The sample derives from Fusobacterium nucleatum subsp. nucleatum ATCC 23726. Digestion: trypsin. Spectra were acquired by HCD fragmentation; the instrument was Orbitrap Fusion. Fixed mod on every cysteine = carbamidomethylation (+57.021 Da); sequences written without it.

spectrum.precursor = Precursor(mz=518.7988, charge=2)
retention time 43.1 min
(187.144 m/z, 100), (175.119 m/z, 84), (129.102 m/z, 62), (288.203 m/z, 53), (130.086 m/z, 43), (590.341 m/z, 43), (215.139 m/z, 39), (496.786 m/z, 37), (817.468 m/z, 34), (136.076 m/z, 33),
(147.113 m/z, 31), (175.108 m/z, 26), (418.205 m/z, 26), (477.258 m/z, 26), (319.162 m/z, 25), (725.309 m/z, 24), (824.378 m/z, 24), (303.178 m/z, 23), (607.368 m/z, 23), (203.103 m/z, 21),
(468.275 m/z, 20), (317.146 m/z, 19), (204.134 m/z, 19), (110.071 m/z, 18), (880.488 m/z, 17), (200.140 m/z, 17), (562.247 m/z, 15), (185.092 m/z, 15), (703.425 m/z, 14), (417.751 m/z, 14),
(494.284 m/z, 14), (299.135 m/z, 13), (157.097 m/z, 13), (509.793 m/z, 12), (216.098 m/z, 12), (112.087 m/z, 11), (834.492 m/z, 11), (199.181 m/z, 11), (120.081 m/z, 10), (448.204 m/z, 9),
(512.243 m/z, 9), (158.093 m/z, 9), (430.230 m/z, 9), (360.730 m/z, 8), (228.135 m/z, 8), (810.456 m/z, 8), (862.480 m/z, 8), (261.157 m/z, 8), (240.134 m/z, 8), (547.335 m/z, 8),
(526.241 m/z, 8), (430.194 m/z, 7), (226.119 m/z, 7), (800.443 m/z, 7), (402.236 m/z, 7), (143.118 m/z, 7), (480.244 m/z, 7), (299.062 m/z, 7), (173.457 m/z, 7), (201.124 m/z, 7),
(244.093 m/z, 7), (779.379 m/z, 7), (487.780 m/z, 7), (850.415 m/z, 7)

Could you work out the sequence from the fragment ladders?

The neutral mass of the precursor (m/z 518.7988, 2+) is 1035.583 Da.

y ions, from the C-terminus, starting at water plus a proton (19.018):
y1 175.119: +156.101 = R
y3 494.284: +319.165 = a gap that could be R + Y
y4 607.368: +113.084 = L/I
y6 834.492: +227.124 = a gap that could be A + R, or L/I + N, or Q + V
Remainder from the last y ion to MH+: 202.10 = a gap consistent with T + T

b ions in order from the N-terminus, measured from a proton (1.007):
b2 203.103: +202.096 = a gap that could be A + M, or T + T
b3 317.146: +114.043 = N
b4 430.230: +113.084 = L/I
b(n) 862.480: +432.250 = an unread stretch
Interval from the last b ion to the full peptide (MH+ less H2O): 156.10 = R

Result: [202.096 Da]NLL[319.165 Da]R, incomplete where a mass is shown. Any L could be I.

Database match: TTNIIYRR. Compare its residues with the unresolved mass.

TT accounts for the 202.096 gap (calc. 202.095).
YR accounts for the 319.165 gap (calc. 319.164).
Its calculated mass is 1035.583 Da, and the precursor gives 1035.583.

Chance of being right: 0.99
Interpreted peaks:
175.119	y1
590.341	y4-NH3
817.468	y6-NH3
136.076	Imm-Y
175.108	a2
477.258	y3-NH3
607.368	y4
203.103	b2
468.275	y7++
317.146	b3
185.092	b2-H2O
703.425	y5-NH3
417.751	y6++
494.284	y3
299.135	b3-H2O
509.793	prec-H2O++
112.087	Imm-R-NH3
834.492	y6
158.093	y1-NH3
430.230	b4
360.730	y5++
862.480	b7
402.236	a4